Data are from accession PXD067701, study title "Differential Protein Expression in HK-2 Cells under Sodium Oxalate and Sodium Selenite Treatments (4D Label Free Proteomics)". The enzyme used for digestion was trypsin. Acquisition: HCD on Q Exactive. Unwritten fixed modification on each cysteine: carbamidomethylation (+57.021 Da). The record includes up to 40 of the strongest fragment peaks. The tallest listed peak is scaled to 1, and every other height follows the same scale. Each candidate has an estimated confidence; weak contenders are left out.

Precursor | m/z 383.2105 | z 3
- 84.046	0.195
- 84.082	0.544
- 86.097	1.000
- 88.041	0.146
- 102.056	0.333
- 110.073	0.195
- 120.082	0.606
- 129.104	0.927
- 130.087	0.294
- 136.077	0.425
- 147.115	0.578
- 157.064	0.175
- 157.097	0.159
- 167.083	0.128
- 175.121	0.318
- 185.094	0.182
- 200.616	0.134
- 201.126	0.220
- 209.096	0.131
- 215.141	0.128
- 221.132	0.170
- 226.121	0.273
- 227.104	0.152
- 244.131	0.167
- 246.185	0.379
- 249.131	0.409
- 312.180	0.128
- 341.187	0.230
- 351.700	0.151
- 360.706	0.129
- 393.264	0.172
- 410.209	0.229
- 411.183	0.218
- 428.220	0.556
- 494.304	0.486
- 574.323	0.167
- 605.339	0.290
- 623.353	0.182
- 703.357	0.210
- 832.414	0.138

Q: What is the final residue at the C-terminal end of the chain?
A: Lysine, i.e. K.

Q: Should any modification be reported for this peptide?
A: Negative.

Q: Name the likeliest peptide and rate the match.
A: DKPSPETFVK (0.99)

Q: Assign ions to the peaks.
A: immonium E-H2O (84.046), immonium K-NH3 (84.082), a1 (88.041), immonium E (102.056), immonium F (120.082), y1-H2O (129.104), y1-NH3 (130.087), y1 (147.115), internal-PS-H2O (167.083), internal-PS (185.094), b2-H2O (226.121), b2-NH3 (227.104), b2 (244.131), y2 (246.185), y5^2 (312.180), b3 (341.187), y6-H2O^2 (351.700), y6^2 (360.706), b4-H2O (410.209), b4 (428.220), y4 (494.304), y5-H2O (605.339), y5 (623.353)

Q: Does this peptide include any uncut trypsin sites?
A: Zero.